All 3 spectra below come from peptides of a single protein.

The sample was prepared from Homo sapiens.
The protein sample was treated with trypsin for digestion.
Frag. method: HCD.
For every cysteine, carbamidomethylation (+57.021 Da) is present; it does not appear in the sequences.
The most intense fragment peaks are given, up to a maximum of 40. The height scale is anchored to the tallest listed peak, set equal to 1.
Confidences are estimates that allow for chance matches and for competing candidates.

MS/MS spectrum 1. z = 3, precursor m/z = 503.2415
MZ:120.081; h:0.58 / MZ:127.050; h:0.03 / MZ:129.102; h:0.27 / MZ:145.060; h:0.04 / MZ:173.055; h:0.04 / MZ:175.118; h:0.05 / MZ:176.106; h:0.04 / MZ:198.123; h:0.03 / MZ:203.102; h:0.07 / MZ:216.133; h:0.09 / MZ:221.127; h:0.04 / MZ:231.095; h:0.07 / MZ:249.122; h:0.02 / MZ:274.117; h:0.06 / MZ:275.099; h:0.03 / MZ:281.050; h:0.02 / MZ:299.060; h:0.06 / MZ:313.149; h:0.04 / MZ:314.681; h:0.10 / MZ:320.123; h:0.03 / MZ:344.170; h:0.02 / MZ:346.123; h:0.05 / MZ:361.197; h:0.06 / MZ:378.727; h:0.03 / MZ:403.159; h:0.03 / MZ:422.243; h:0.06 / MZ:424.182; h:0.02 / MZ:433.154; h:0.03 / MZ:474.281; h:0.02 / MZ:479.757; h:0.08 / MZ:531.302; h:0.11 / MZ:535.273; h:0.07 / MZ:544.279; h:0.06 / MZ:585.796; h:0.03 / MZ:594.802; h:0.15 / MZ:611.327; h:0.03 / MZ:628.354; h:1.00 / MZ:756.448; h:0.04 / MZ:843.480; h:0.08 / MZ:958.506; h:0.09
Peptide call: N(deam)GFTEDSKPGIWR
Probability: 99%
Peak labels: imm. F at 120.08 | a2 at 145.06 | b2 at 173.06 | y1 at 175.12 | int. SK-H2O at 198.12 | int. TE-CO at 203.10 | int. SK at 216.13 | int. FT-CO at 221.13 | int. TE at 231.10 | int. FT at 249.12 | y5++ at 314.68 | b3 at 320.12 | y2-NH3 at 344.17 | int. TED at 346.12 | y2 at 361.20 | y6++ at 378.73 | b4-H2O at 403.16 | y7++ at 422.24 | int. TEDS at 433.15 | y3 at 474.28 | y8++ at 479.76 | y4 at 531.30 | y9-H2O++ at 535.27 | y9++ at 544.28 | y10-H2O++ at 585.80 | y10++ at 594.80 | y5-NH3 at 611.33 | y5 at 628.35 | y6 at 756.45 | y7 at 843.48 | y8 at 958.51

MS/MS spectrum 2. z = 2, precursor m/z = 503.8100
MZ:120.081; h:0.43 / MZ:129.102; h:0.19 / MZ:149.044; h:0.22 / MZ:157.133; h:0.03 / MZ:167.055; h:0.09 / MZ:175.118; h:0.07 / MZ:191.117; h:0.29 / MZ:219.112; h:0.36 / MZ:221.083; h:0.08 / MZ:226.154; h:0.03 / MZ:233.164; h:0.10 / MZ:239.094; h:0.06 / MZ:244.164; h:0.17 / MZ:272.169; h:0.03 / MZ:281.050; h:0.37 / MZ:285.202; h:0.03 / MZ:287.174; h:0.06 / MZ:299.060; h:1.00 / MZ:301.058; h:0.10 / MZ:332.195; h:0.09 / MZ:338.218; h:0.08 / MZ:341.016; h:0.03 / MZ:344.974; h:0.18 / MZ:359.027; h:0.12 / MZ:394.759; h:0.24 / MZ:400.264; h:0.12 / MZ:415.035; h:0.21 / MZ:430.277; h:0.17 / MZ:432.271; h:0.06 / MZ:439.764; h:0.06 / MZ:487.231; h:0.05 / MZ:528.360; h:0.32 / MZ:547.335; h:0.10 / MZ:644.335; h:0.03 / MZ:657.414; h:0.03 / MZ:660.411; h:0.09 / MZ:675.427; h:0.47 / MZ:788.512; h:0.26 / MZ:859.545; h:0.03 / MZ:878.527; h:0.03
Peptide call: FALFKRPK
Probability: 99%
Peak labels: imm. F at 120.08 | y1-H2O at 129.10 | a2 at 191.12 | b2 at 219.11 | y2-H2O at 226.15 | y2 at 244.16 | int. KR at 285.20 | b3 at 332.20 | y5++ at 338.22 | y6++ at 394.76 | y3 at 400.26 | y7++ at 430.28 | int. FKR at 432.27 | y4 at 528.36 | y5 at 675.43 | y6 at 788.51 | y7 at 859.55

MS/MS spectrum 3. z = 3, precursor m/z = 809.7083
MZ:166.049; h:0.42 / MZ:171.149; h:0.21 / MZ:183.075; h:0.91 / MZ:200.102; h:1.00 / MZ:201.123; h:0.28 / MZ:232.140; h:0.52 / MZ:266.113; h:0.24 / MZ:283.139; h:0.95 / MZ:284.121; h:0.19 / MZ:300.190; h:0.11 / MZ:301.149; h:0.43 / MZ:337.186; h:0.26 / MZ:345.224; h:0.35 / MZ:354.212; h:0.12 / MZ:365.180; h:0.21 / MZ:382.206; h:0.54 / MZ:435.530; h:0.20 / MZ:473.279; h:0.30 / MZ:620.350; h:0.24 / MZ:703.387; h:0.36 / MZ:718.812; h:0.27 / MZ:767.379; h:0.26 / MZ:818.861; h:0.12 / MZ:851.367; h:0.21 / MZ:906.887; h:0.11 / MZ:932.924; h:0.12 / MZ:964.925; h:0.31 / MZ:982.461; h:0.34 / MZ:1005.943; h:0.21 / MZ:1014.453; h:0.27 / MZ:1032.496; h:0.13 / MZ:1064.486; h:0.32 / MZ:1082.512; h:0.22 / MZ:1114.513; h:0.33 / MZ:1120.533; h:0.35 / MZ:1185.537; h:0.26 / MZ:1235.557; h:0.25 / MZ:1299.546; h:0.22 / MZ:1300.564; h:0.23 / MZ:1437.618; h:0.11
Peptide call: AQTVVVEYTHDSNTDM(ox)FQIGR
Probability: 99%
Peak labels: b2-NH3 at 183.08 | b2 at 200.10 | int. TV at 201.12 | y2 at 232.14 | b3-H2O at 283.14 | b3-NH3 at 284.12 | int. TVV at 300.19 | b3 at 301.15 | y3 at 345.22 | b4-H2O at 382.21 | y4 at 473.28 | y5 at 620.35 | y6-CH4SO at 703.39 | y12++ at 718.81 | y6 at 767.38 | y15-NH3++ at 906.89 | y16-CH4SO++ at 932.92 | y16++ at 964.93 | y17-CH4SO++ at 982.46 | y17-NH3++ at 1005.94 | y17++ at 1014.45 | y19-CH4SO++ at 1082.51 | y19++ at 1114.51 | y10-CH4SO at 1120.53 | y11-CH4SO at 1235.56 | y11 at 1299.55

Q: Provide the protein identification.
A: E3 ubiquitin-protein ligase pellino homolog 1 (PELI1, Q96FA3).

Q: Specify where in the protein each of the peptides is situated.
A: FALFKRPK (41-48), AQTVVVEYTHDSNTDMFQIGR (84-104), NGFTEDSKPGIWR (195-207).

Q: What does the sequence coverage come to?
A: Covered residues: 42/418 (10%).